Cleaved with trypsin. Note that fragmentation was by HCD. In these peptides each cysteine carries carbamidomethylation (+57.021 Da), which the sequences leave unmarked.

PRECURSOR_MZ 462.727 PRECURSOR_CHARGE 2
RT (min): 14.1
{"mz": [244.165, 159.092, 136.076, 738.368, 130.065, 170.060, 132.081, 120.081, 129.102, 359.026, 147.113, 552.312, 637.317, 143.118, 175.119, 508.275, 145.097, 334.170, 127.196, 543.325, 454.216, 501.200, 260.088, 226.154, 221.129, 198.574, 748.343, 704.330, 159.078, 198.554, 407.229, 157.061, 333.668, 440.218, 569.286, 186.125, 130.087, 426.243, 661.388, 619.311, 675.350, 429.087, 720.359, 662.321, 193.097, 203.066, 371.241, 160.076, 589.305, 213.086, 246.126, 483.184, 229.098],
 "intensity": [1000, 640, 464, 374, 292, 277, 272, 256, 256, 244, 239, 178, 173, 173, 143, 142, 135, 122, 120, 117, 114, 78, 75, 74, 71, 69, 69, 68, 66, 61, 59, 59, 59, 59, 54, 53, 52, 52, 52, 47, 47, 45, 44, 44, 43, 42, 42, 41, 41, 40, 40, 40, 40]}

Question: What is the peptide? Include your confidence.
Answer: WTETYPK, probability 99%

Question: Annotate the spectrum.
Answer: 129.102 -> y1-H2O, 130.087 -> y1-NH3, 136.076 -> imm Y, 147.113 -> y1, 159.092 -> imm W, 226.154 -> y2-H2O, 244.165 -> y2, 246.126 -> y4-NH3^2+, 407.229 -> y3, 454.216 -> precursor-NH3^2+, 508.275 -> y4, 619.311 -> y5-H2O, 637.317 -> y5, 720.359 -> y6-H2O, 738.368 -> y6

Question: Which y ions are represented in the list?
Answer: y1, y2, y3, y4, y5 and y6.